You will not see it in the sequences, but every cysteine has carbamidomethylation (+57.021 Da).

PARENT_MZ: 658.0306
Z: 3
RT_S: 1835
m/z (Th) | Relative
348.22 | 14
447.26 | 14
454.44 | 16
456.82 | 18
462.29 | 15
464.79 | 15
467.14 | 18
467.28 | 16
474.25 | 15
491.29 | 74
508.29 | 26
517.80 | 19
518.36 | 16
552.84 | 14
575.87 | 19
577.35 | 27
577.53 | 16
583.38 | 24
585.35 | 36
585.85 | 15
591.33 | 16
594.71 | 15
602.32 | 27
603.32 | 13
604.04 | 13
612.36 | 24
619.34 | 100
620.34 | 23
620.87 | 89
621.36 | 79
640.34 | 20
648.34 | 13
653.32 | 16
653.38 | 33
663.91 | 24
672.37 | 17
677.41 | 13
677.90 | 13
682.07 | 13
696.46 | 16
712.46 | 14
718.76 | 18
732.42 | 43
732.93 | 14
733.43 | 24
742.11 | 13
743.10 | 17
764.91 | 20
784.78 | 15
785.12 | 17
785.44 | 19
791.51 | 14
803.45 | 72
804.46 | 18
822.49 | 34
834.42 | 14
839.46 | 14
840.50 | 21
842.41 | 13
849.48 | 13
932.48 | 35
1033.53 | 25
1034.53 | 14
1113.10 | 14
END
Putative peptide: LKVNQIGSVTEAIQACKL
Certainty: 99%
Modified residues: only the fixed ones
Formula: C85H150N24O27S
Calculated mass: 1971.0823 Da
Precursor error: -6.2 ppm
Taxon: Homo sapiens
Observed mass: 1971.070 Da
Order not fixed by the main ion series: L1-Q5, G7-S8, A15-L18
Fragment annotation:
474.25: y4-NH3
491.29: y4
583.38: b5
585.35: b11^2+
602.32: y5-NH3
603.32: y5-NH3 13C
619.34: y5
620.34: y5 13C
620.87: b12^2+
677.41: b13^2+
696.46: b6
732.42: y6
785.44: y7-H2O
803.45: y7
804.46: y7 13C
822.49: b8-H2O
840.50: b8
932.48: y8
1033.53: y9
1034.53: y9 13C

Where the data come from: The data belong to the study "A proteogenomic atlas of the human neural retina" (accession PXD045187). This sample is of Homo sapiens origin. Protease for the digest: chymotrypsin. Tandem mass spectra were obtained on timsTOF Pro 2. Fragments were measured at unit resolution, so match them within 0.5 m/z.